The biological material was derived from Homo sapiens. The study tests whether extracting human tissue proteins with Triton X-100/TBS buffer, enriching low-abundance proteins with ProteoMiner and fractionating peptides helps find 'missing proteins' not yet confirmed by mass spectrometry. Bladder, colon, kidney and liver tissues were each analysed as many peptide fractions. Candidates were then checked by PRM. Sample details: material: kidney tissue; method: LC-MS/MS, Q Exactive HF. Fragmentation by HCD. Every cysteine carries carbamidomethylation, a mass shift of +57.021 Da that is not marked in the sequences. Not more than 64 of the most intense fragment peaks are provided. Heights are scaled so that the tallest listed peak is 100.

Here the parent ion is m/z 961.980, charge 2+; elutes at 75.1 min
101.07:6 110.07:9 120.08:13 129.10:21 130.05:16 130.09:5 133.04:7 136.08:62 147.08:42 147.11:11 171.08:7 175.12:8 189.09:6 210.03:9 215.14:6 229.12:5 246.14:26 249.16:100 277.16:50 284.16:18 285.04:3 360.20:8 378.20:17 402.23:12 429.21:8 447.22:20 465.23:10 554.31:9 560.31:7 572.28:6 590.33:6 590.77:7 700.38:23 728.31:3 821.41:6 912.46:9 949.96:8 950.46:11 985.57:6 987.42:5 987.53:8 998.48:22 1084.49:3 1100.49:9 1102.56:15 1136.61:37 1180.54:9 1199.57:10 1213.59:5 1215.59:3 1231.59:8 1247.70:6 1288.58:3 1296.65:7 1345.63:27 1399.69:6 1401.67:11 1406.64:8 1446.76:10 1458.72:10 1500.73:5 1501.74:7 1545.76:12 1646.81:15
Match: YITSLNEDSTVHGFLVQ (99%)
Elemental formula: C86H131N21O29 | Theoretical neutral mass: 1921.9422 Da | Explained intensity: 62% | Protein: C-1-tetrahydrofolate synthase, cytoplasmic (MTHFD1, P11586) | Position in protein: 84-100 | Organism: Homo sapiens | Measured neutral mass: 1921.945 Da | Residues whose order the peaks leave open: Y1-I2, S9-V11, H12-L15
Peak labels:
a2: 249.16
immonium Y: 136.08
b2: 277.16
y1: 147.08
y12: 1345.63
y2: 246.14
y6: 700.38
b4-H2O: 447.22
b3: 378.20
y1-NH3: 130.05
y15: 1646.81
y10: 1102.56
immonium F: 120.08
y14: 1545.76
b4: 465.23
y13: 1458.72
immonium H: 110.07
y11: 1231.59
b3-H2O: 360.20
y9: 987.53
b5-H2O: 560.31
int. TS-H2O: 171.08
int. IT: 215.14
b7: 821.41
immonium Q: 101.07
int. TS: 189.09
y2-NH3: 229.12
y11-H2O: 1213.59